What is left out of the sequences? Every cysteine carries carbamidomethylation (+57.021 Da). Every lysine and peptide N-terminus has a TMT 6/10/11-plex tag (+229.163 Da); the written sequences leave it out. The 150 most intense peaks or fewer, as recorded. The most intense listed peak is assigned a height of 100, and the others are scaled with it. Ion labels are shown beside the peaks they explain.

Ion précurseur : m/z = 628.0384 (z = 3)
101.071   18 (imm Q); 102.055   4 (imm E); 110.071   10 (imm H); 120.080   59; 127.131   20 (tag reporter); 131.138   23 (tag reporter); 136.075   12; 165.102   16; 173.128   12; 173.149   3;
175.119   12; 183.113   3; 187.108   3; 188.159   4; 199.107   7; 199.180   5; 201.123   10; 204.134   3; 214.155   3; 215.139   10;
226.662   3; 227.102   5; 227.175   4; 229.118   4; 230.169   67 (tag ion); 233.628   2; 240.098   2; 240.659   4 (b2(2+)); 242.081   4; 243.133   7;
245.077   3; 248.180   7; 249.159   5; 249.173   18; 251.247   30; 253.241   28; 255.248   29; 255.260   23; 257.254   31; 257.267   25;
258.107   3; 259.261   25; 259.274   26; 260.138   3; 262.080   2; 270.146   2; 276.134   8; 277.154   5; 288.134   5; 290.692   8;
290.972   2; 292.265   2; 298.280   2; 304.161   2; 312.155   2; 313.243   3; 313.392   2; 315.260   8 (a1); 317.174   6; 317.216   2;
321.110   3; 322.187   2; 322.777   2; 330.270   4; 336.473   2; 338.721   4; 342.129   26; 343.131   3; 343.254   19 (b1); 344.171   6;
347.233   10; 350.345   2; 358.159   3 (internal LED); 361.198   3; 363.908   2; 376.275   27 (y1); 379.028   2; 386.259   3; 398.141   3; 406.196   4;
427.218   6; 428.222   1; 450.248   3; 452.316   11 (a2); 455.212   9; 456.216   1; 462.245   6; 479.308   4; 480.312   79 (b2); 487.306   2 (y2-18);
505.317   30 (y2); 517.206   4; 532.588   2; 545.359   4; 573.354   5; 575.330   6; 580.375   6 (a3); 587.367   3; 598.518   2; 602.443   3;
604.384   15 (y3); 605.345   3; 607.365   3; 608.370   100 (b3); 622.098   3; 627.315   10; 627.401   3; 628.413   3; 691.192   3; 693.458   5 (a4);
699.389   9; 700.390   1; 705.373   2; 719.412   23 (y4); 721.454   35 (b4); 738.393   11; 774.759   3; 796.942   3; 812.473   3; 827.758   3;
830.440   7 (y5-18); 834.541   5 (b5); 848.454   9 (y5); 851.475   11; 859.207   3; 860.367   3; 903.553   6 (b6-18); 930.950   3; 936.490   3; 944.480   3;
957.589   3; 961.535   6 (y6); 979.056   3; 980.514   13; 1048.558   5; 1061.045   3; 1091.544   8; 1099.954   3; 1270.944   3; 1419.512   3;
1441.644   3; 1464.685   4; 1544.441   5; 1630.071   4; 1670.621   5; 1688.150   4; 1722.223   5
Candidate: LHQLLSLEDVEK (99%)
Formula: C79[13C]8H146N18[15N]2O25
Source protein: Charged multivesicular body protein 6 (MGAL_10B068798, A0A8B6F624)
Protein's organism: Mytilus galloprovincialis

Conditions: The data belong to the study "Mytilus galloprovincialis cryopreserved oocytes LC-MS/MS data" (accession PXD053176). The specimen is from Mytilus galloprovincialis. Recorded for this sample: material: oocytes; multiplexed conditions: seawater control, DMSO 1.5 M, ethylene glycol 1.5 M, each cryoprotectant with flash freezing or monitored slow freezing; fraction: 5. Proteolysis was carried out with trypsin. The peptides were measured on LTQ Orbitrap Elite.